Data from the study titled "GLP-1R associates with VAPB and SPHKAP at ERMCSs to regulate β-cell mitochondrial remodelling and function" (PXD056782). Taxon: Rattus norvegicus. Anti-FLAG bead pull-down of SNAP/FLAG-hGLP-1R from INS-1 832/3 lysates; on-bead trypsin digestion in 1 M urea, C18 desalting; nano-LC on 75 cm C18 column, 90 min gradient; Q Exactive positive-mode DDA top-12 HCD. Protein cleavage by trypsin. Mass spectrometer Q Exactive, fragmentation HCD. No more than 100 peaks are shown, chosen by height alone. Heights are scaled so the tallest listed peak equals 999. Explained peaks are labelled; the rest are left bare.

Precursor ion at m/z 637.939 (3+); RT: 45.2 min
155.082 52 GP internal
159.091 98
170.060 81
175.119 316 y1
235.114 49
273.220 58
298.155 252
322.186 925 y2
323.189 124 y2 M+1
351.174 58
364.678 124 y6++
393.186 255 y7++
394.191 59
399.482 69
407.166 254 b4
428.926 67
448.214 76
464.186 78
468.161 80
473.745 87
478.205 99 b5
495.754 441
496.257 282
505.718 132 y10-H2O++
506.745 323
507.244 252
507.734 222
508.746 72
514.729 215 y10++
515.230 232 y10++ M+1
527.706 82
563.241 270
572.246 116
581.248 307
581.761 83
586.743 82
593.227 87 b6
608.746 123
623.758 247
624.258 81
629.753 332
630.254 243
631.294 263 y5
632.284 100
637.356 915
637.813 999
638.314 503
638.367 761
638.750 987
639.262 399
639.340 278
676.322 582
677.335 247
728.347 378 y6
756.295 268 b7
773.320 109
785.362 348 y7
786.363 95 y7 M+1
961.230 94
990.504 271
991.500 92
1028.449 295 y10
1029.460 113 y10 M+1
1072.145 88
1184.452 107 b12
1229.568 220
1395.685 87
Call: DGPHADYQGGEGPGHDFR
Reliability: 99%
Runners-up: none
Molecular formula: C81H110N26O29 | Theoretical neutral mass: 1910.7932 Da | Intensity explained: 29% | Backbone bonds with an ion: 10 of 17 | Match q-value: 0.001 | Source protein: RNA binding motif protein 6 (Rbm6, A0A8I6A326) | Location: 80-97 | Precursor neutral mass: 1910.795 Da | Residues whose order the peaks leave open: D1-H4, G9-E11, G14-D16